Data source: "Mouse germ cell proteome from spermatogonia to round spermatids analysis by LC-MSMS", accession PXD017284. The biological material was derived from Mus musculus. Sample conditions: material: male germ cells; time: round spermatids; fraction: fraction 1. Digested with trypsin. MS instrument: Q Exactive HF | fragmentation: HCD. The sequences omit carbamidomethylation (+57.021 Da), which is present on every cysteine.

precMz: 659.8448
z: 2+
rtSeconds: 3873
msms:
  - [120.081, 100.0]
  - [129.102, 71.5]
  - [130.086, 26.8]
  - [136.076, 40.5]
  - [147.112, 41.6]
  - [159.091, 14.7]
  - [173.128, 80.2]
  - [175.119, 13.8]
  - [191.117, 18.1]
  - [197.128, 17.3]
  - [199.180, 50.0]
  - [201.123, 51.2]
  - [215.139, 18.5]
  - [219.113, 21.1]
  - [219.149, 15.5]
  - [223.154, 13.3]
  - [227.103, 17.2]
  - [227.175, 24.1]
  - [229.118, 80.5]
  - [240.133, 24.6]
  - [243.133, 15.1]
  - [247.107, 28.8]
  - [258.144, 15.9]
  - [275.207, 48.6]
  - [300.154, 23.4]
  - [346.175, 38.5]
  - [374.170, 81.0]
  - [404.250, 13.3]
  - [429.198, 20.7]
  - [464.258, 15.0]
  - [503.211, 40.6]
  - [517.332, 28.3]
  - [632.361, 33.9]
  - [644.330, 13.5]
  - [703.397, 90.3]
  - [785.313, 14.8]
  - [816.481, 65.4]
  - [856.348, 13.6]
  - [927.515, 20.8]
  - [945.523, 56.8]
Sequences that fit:
  (-17.03)-QYVELADLEKK (prob. 99%)
Modified residues: cyclisation to pyroglutamate on the N-terminus; Formula: C60H95N13O20; Monoisotopic mass: 1317.6816 Da; Error: -5.0 ppm; Share of listed intensity explained: 70%; Bond coverage: 8 of 10; Protein: Ropporin-1-like protein (Ropn1l, Q9EQ00); Residues: 90-100; Observed mass: 1317.675 Da
Matched peaks: 129.102 [y1-H2O] | 130.086 [y1-NH3] | 136.076 [Y immonium] | 147.112 [y1] | 201.123 [internal VE-CO] | 215.139 [internal EL-CO] | 229.118 [internal VE] | 240.133 [internal EK-H2O] | 243.133 [internal EL] | 247.107 [a2] | 258.144 [internal EK] | 275.207 [y2] | 300.154 [internal LAD] | 346.175 [a3] | 374.170 [b3] | 404.250 [y3] | 429.198 [internal ELAD] | 464.258 [y8-H2O^2] | 503.211 [b4] | 517.332 [y4] | 632.361 [y5] | 703.397 [y6] | 816.481 [y7] | 927.515 [y8-H2O] | 945.523 [y8]